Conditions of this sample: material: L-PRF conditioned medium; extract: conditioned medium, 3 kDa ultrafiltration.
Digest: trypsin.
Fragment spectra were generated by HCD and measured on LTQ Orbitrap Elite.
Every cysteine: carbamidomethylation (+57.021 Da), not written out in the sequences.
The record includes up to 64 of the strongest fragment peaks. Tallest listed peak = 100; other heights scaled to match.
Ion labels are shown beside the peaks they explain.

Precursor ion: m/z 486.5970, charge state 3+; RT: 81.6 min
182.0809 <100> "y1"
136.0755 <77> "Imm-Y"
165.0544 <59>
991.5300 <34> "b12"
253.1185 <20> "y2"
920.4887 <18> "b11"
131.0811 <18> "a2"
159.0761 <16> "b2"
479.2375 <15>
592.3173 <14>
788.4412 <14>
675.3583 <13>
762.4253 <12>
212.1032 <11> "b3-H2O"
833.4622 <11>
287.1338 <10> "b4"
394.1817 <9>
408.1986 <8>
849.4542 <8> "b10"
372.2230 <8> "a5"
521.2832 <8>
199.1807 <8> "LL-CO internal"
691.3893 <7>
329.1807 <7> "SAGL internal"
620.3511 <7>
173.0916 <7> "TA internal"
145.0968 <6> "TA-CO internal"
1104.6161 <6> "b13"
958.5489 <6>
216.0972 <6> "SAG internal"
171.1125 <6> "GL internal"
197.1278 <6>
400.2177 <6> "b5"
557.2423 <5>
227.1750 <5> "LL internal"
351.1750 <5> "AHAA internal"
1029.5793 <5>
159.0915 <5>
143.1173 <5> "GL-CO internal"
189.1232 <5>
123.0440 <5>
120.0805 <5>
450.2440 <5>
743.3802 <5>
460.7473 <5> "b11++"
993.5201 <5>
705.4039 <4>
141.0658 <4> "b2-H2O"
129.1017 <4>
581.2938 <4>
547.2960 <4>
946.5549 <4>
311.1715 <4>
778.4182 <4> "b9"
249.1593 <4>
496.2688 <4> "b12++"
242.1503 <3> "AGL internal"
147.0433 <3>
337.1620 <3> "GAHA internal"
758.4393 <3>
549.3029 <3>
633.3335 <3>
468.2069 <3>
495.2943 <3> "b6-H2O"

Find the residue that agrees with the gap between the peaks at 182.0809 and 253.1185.
Peak-to-peak difference 71.0376; matches alanine (A), residue mass 71.0371.

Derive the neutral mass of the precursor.
Neutral mass = 3 × (m/z − 1.00728) = 1456.769 Da.

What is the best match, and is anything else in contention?
ASAGLLGAHAAAITAY [99%]

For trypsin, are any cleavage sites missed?
Missed sites: 0.

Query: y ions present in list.
y1 and y2.

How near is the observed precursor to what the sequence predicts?
Error +1.2 ppm vs. calculated m/z 486.5964.